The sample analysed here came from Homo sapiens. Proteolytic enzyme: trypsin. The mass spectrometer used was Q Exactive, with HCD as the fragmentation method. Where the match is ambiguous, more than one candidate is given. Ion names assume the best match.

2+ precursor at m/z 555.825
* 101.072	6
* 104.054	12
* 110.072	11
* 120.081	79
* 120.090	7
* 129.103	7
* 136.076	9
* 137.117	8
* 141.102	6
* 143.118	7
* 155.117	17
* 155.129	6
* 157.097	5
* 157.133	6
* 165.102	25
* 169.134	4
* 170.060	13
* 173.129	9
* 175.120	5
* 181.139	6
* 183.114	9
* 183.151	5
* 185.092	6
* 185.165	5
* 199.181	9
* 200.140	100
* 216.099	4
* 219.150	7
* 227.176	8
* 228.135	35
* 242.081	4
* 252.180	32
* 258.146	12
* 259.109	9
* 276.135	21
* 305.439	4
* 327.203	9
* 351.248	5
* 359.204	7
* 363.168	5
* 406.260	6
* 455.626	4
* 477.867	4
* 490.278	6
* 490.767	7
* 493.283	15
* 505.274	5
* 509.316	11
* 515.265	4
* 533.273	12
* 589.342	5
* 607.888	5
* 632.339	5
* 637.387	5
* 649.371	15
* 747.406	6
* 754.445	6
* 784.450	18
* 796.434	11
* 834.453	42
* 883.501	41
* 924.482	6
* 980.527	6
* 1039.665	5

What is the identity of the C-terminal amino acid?
K (lysine).

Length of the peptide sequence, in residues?
Number of residues: 10.

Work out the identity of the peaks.
y1 at 155.129; y2 at 252.180; y3 at 351.248; y5 at 509.316; y6 at 637.387; y7 at 784.450; y8 at 883.501; b2 at 228.135; b3 at 327.203; y1-H2O at 137.117; a2 at 200.140; int(QS) at 216.099; int(SAV) at 258.146; int(FQ) at 276.135; int(FQS) at 363.168; Imm-Q at 101.072; Imm-F at 120.081

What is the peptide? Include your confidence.
NIVFQSAVPK[+8.0142] (very high, 99%)

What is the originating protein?
ADP-ribosylation factor-binding protein GGA1 (GGA1, Q9UJY5), residues 557 to 566.

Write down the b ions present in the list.
b2 and b3.